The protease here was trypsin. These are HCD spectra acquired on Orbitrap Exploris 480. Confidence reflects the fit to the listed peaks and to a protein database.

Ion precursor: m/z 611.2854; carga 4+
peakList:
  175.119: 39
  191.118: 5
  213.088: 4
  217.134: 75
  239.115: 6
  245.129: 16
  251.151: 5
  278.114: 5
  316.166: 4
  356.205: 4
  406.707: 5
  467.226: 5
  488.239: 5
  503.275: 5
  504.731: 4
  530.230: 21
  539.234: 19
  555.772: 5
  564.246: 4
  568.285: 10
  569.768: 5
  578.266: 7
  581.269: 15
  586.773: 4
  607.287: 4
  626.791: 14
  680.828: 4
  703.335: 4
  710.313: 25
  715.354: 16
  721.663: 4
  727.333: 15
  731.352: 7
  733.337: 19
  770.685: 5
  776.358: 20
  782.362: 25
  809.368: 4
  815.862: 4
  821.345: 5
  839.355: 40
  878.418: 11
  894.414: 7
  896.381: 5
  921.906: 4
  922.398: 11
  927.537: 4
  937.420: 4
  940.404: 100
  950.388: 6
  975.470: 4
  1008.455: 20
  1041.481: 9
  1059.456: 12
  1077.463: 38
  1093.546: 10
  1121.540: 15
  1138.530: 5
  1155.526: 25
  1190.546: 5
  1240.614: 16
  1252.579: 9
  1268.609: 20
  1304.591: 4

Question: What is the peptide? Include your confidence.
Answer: PFAQRPDYYNLHTEENYER
Conf.: 98%

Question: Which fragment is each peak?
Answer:
  175.119 y1+
  467.226 y3+
  581.269 y4+
  710.313 y5+
  839.355 y6+
  940.404 y7+
  1077.463 y8+
  539.234 y8++
  1190.546 y9+
  1304.591 y10+
  815.862 y12++
  921.906 y14++
  733.337 y17+++
  782.362 y18+++
  245.129 b2+
  316.166 b3+
  406.707 b7++
  975.470 b8+
  488.239 b8++
  1138.530 b9+
  569.768 b9++
  1252.579 b10+
  626.791 b10++
  564.246 y4-NH3+
  821.345 y6-H2O+
  922.398 y7-H2O+
  1059.456 y8-H2O+
  530.230 y8-H2O++
  586.773 y9-H2O++
  217.134 a2+
  213.088 internal PD
  239.115 internal HT
  251.151 internal LH
  278.114 internal YN
  356.205 internal AQR
  503.275 internal FAQR

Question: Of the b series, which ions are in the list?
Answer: b2, b3, b7, b8, b9 and b10.

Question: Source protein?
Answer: Sex-specific storage-protein 2 (SP2, P20613), residues 311 to 329 (other genes whose proteins hold it: 4).

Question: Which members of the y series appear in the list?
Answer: y1, y3, y4, y5, y6, y7, y8, y9, y10, y12, y14, y17 and y18.